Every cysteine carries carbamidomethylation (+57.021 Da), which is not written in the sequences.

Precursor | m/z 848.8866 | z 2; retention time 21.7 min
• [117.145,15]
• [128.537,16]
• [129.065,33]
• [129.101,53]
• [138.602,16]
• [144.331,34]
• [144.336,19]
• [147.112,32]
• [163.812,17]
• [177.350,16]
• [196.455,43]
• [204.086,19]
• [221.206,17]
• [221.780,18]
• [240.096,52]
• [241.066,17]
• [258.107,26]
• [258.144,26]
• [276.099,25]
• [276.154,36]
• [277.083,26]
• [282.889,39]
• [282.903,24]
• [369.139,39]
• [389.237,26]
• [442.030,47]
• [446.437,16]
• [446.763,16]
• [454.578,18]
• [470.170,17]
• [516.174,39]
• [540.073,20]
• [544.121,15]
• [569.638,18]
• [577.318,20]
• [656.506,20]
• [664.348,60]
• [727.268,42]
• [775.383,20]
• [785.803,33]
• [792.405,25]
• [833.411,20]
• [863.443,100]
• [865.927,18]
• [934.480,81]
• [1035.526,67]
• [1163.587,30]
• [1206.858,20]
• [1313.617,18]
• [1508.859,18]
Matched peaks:
- 147.112: y1 +K
- 276.154: y2 +E
- 389.237: y3 +L
- 577.318: y5 +ST
- 664.348: y6 +S
- 792.405: y7 +Q
- 863.443: y8 +A
- 934.480: y9 +A
- 1035.526: y10 +T
- 1163.587: y11 +Q
- 258.107: b2 +EQ
- 129.101: y1-H2O
- 258.144: y2-H2O
- 775.383: y7-NH3
- 240.096: b2-H2O
- 369.139: b3-H2O
- 516.174: b4-H2O
- 276.099: internal M[Oxidation]Q
- 277.083: internal EM[Oxidation]
Top hit: EQEM[Oxidation]QTAAQSSTLEK (0.99)
Elemental formula: C67H113N19O30S
Monoisotopic mass: 1695.7621 Da
Mass error: -2.1 ppm
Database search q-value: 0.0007

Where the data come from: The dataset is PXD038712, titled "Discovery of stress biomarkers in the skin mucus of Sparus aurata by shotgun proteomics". The sample was prepared from Sparus aurata. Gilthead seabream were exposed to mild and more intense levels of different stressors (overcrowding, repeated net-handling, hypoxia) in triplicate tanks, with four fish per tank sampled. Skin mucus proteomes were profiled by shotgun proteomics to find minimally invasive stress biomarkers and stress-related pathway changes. Recorded for this sample: material: skin mucus; treatment: hypoxia. Digestion enzyme: trypsin. Instrument = Q Exactive.